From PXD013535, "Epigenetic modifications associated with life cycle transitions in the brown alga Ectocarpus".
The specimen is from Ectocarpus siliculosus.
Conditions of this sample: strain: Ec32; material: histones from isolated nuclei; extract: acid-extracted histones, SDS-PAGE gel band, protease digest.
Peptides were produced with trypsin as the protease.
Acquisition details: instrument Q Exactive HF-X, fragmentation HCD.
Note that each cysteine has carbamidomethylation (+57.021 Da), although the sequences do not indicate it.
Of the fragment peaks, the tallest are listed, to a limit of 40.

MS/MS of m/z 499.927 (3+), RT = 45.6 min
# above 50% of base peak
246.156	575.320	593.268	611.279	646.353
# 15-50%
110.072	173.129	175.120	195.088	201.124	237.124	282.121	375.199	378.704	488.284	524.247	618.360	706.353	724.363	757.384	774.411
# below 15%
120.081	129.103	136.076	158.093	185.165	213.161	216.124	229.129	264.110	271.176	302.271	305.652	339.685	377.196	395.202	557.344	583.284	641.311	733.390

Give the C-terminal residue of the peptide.
Arginine (R).

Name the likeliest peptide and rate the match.
1. GHSLESIQASIEAR (99%)

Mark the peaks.
110.072 Imm-H | 158.093 y1-NH3 | 173.129 int SL-CO | 175.120 y1 | 195.088 b2 | 201.124 int SL | 229.129 y2-NH3 | 246.156 y2 | 264.110 b3-H2O | 282.121 b3 | 375.199 y3 | 377.196 b4-H2O | 378.704 y7-H2O++ | 395.202 b4 | 488.284 y4 | 524.247 b5 | 575.320 y5 | 583.284 a6 | 593.268 b6-H2O | 611.279 b6 | 646.353 y6 | 706.353 b7-H2O | 724.363 b7 | 757.384 y7-NH3 | 774.411 y7

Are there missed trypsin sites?
None were missed.

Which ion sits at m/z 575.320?
It is y5 at m/z 575.320: the last 5 residues (SIEAR), charge 1+.

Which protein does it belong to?
Phosphoribulokinase (PRK, D8LBI0), residues 248 to 261.

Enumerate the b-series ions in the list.
b2, b3, b4, b5, b6 and b7.